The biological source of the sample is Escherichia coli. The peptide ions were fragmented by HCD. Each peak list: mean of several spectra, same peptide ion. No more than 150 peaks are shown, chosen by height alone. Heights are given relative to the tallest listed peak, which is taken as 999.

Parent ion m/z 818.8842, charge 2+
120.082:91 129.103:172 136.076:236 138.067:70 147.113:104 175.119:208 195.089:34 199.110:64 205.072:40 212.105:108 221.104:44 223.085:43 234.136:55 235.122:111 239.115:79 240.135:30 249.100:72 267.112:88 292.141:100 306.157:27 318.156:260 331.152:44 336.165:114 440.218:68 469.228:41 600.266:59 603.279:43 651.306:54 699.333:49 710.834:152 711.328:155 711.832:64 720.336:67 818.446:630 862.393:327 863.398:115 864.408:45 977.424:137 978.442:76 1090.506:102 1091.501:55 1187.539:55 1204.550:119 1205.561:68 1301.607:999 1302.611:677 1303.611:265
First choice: PTHPNIDYVMYMR
Reliability: almost certain, 99%
Theoretical neutral mass: 1635.7538 Da | Bonds covered: 11 of 12 | From protein: Outer membrane protein assembly factor BamD (bamD, P0AC02) | Residues: 100-112 | Taxon: Escherichia coli
Marked peaks: 1301.607 y10, 1302.611 y10+i, 862.393 y6, 1303.611 y10+2i, 318.156 b3-H2O, 136.076 Imm-Y, 175.119 y1, 711.328 y11-NH3²⁺, 710.834 y11-H2O²⁺, 977.424 y7, 1204.550 y9, 863.398 y6+i, 336.165 b3, 235.122 int HP, 212.105 int PN, 1090.506 y8, 239.115 int TH, 978.442 y7+i, 1205.561 y9+i, 440.218 int PNID, 711.832 y11-NH3²⁺+i, 199.110 b2, 600.266 y4, 1187.539 y9-NH3, 1091.501 y8+i, 651.306 y10²⁺, 699.333 y5, 864.408 y6+2i, 221.104 int TH-H2O, 603.279 int PNIDY, 469.228 y3, 306.157 y2